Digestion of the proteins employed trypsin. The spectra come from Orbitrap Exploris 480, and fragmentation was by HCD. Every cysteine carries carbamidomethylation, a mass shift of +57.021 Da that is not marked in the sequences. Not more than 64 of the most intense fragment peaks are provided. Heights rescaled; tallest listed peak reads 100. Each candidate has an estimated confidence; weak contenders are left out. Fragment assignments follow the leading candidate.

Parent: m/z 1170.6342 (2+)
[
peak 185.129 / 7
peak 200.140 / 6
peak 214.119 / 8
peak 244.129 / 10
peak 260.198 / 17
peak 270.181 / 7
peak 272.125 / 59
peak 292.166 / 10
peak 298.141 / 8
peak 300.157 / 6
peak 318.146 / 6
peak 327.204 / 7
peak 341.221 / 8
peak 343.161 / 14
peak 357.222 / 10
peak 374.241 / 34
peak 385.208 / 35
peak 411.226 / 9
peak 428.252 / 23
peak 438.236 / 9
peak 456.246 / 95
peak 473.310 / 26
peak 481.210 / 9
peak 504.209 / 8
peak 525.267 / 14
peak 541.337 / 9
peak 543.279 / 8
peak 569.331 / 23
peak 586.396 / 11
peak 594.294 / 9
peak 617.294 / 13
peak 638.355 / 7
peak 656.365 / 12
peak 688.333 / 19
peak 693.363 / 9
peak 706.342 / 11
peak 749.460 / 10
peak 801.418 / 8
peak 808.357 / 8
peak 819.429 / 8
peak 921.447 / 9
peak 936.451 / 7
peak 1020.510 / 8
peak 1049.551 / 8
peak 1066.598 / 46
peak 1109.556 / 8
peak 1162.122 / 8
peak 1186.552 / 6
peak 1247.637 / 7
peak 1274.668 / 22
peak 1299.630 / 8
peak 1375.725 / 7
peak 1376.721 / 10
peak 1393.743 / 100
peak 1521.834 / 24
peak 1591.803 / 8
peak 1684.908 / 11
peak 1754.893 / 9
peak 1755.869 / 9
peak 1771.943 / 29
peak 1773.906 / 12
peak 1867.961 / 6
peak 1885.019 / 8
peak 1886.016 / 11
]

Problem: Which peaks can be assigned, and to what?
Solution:
m/z 185.13: int(LA)
m/z 214.12: int(VN)
m/z 244.13: a3
m/z 260.20: y2
m/z 270.18: int(GVL)
m/z 272.13: b3
m/z 292.17: int(YK)
m/z 318.15: int(PGY)
m/z 327.20: int(KPT)
m/z 341.22: int(GVLA)
m/z 374.24: y3
m/z 385.21: b4
m/z 428.25: a5
m/z 438.24: b5-H2O
m/z 456.25: b5
m/z 473.31: y4
m/z 481.21: int(PGYY)
m/z 541.34: a6
m/z 569.33: b6
m/z 586.40: y5
m/z 594.29: int(PGYYI)
m/z 638.36: b7-H2O
m/z 656.37: b7
m/z 693.36: int(PGYYIV)
m/z 749.46: y6
m/z 801.42: b8-H2O
m/z 819.43: b8
m/z 1066.60: y9
m/z 1162.12: parent-NH3^2
m/z 1274.67: b12
m/z 1375.73: y12-H2O
m/z 1376.72: y12-NH3
m/z 1393.74: y12
m/z 1521.83: y13
m/z 1591.80: b15
m/z 1684.91: y14
m/z 1771.94: y15
m/z 1867.96: b17
m/z 1885.02: y16
m/z 1886.02: y16 M+1

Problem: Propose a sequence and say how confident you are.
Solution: {"DGVLAISYKPTEPGYYIVNLK": "99%"}

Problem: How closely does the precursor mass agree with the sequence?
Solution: From the calculated m/z, 1170.6279, an error of +5.4 ppm follows.

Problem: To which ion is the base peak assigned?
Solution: The peak at m/z 1393.743 is the ion y12, which here means the last 12 residues (PTEPGYYIVNLK), charge 1+.

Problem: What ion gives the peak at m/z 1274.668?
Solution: m/z 1274.668 is identified as b12, representing the first 12 residues (DGVLAISYKPTE), charge 1+.